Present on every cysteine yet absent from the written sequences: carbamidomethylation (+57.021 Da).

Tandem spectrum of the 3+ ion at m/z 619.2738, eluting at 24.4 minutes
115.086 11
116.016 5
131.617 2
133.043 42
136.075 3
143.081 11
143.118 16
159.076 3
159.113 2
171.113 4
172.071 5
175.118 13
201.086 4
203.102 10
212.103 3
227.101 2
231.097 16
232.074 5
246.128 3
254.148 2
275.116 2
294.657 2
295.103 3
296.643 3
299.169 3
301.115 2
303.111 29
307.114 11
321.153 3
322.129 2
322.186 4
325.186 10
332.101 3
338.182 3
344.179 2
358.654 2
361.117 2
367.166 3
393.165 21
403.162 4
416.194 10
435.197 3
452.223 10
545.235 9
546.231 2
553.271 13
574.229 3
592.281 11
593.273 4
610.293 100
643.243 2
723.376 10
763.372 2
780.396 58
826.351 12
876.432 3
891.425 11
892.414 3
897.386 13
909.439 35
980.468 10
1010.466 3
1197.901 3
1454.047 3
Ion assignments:
y_1 +R	175.118
y_2 +Y	338.182
y_3 +N	452.223
y_4 +T	553.271
y_5 +G	610.293
y_6 +L	723.376
y_7 +G	780.396
y_8 +E	909.439
y_9 +A	980.468
b_2 +AA	143.081
b_3 +C	303.111
b_4 +L	416.194
b_5 +E	545.235
y_2-NH3	321.153
y_3-NH3	435.197
y_5-H2O	592.281
y_5-H2O 2+	296.643
y_7-NH3	763.372
y_8-H2O	891.425
y_8-NH3	892.414
a_2	115.086
a_3	275.116
GL-CO internal	143.118
GT internal	159.076
GL internal	171.113
GN internal	172.071
AE internal	201.086
AC internal	232.074
EGN internal	301.115
GNC internal	332.101
CAE internal	361.117
CLE internal	403.162
immonium C(cam)	133.043
immonium Y	136.075
Sequences that fit:
1) AACLEGNCAEGLGTNYR - 99%
Monoisotopic mass: 1854.7989 Da
Precursor error: +0.4 ppm
Matched intensity: 74%
Cleavages seen: 13 of 16
Protein match: Prothrombin (F2, P00734)
Order taken from the database: G6-C8

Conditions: In terms of species, the sample is from Homo sapiens. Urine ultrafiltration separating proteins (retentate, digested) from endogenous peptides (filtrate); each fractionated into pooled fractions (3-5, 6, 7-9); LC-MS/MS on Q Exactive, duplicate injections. Sample details: material: urine; clinical group: healthy; extract: protein fraction (ultrafiltration retentate, digested); fraction: fraction 3-5; method: LC-MS/MS, Q Exactive. Fragmentation by HCD.